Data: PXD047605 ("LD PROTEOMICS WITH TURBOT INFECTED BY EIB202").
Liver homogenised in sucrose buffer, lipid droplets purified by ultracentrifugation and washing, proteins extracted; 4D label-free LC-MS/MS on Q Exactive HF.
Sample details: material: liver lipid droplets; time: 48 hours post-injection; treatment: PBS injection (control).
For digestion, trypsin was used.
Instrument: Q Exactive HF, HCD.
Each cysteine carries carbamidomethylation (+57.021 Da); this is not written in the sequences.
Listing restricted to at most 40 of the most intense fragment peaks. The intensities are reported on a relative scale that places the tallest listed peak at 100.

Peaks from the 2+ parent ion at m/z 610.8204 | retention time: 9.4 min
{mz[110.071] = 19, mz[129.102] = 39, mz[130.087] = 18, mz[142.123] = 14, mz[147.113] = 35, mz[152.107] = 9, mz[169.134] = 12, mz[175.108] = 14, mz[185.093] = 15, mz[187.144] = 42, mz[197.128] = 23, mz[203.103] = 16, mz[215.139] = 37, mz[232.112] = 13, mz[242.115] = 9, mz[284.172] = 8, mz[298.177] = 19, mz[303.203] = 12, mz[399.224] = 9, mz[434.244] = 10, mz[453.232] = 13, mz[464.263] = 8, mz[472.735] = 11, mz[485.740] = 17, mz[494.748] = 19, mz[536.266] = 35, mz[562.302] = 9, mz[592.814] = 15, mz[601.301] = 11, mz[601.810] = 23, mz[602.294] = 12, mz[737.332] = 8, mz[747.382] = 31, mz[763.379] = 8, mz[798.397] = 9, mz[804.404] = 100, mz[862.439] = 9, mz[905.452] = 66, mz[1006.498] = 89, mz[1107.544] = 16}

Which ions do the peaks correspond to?
804.404: y(8)
1006.498: y(10)
905.452: y(9)
187.144: a(2)
129.102: y(1)-H2O
215.139: b(2)
147.113: y(1)
747.382: y(7)
197.128: b(2)-H2O
601.810: precursor-H2O++
298.177: b(3)-H2O
494.748: y(10)-H2O++
130.087: y(1)-NH3
203.103: internal TT
1107.544: y(11)
185.093: internal TT-H2O
175.108: internal TT-CO
453.232: y(9)++
303.203: y(3)
434.244: y(4)
562.302: y(5)
399.224: b(4)-H2O

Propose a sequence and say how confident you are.
LTTTGGQQMGVK
Est. probability: 0.99